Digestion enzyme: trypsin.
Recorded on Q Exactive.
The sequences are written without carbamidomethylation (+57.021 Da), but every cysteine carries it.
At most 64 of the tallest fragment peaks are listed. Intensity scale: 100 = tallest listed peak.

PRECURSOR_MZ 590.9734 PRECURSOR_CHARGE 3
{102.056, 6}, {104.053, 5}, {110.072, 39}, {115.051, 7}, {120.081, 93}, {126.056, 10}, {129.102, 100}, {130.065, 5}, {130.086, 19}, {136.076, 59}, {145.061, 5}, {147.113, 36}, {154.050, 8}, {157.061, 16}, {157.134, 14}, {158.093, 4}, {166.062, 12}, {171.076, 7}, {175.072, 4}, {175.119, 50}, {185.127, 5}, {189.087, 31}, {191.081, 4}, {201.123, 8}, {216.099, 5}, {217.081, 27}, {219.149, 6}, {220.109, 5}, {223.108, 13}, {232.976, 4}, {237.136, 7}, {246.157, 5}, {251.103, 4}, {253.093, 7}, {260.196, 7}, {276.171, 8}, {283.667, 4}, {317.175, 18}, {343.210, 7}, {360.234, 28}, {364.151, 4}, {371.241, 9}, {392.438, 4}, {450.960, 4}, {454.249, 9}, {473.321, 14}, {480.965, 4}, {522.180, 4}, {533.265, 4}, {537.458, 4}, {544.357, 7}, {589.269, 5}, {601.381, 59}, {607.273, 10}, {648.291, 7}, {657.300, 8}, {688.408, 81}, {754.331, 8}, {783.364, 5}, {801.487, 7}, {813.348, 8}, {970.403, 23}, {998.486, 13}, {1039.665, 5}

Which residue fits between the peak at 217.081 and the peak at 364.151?
The separation is 147.070, consistent with phenylalanine (F) at residue mass 147.068.

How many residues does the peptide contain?
Its length is 16 residues.

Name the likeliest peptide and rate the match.
SEFKTDFDLSGAIGKR
Match confidence: firm, 99%

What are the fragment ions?
175.119 is y(1) | 360.234 is y(3) | 473.321 is y(4) | 544.357 is y(5) | 601.381 is y(6) | 688.408 is y(7) | 801.487 is y(8) | 217.081 is b(2) | 364.151 is b(3) | 970.403 is b(8) | 158.093 is y(1)-NH3 | 343.210 is y(3)-NH3 | 189.087 is a(2) | 145.061 is internal-SG | 157.134 is internal-AI-CO | 185.127 is internal-AI | 201.123 is internal-LS | 216.099 is internal-SGA | 276.171 is internal-FK | 102.056 is Imm-E | 120.081 is Imm-F

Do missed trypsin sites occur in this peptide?
Yes, 2; the enzyme did not cut after K4 and K15.

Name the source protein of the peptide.
Glycine--tRNA ligase (glyQS, A0A0B7GZ58, Treponema phagedenis), residues 380 to 395.